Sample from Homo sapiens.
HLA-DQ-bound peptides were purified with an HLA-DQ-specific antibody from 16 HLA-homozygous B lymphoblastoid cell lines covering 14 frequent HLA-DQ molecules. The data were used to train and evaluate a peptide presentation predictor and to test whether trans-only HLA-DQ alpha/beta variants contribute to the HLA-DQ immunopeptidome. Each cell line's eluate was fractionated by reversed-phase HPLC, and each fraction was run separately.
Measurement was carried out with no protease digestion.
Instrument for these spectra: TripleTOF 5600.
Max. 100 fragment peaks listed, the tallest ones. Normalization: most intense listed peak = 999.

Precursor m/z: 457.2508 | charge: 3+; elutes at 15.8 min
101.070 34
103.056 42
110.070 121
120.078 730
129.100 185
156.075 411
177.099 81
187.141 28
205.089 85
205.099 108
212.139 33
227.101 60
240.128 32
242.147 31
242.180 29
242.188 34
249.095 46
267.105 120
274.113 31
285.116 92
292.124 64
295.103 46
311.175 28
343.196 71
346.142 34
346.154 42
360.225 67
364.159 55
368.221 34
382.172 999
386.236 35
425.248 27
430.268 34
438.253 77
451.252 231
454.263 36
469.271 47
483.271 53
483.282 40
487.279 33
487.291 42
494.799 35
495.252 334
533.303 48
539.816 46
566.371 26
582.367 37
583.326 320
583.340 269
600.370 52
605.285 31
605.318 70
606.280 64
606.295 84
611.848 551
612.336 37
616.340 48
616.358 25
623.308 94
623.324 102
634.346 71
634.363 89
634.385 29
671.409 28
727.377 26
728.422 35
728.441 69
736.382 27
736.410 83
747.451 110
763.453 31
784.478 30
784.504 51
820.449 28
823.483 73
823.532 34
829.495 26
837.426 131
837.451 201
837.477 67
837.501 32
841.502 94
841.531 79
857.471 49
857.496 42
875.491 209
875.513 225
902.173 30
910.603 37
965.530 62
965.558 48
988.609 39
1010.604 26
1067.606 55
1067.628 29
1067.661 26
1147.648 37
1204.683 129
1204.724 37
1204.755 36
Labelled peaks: Q immonium = 101.070, H immonium = 110.070, F immonium = 120.078, y1 = 156.075, a2 = 177.099, b2 = 205.099, internal-PE = 227.101, internal-IQ = 242.147, internal-LK = 242.188, y2-H2O = 267.105, b3-H2O = 274.113, y2 = 285.116, b3 = 292.124, internal-TIQ = 343.196, y3-H2O = 364.159, y3 = 382.172, internal-GSLK = 386.236, internal-SLKT = 430.268, b8++ = 438.253, parent-H2O+++ = 451.252, y8++ = 483.271, b9++ = 494.799, y4 = 495.252, b5 = 533.303, y9++ = 539.816, y10++ = 583.326, y5-H2O = 605.318, y5-NH3 = 606.295, y11++ = 611.848, b6-H2O = 616.340, y5 = 623.308, b6 = 634.363, y6 = 736.410, b7 = 747.451, y7-NH3 = 820.449, y7 = 837.451, b8-H2O = 857.496, b8 = 875.491, y8 = 965.530, b9 = 988.609, b10-H2O = 1067.628, y10-H2O = 1147.648, y11-H2O = 1204.683
Assignment: FGSLKTIQIPEH
How sure: firm, 99%
Other contenders: none found
PTMs: none
Molecular formula: C63H100N16O18
Theoretical neutral mass: 1368.7402 Da
Matched intensity: 67%
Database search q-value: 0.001
Source protein: Nuclear receptor coactivator 4 (NCOA4, Q13772)
Protein's organism: Homo sapiens
Measured neutral mass: 1368.731 Da
Stretches of unproven order: none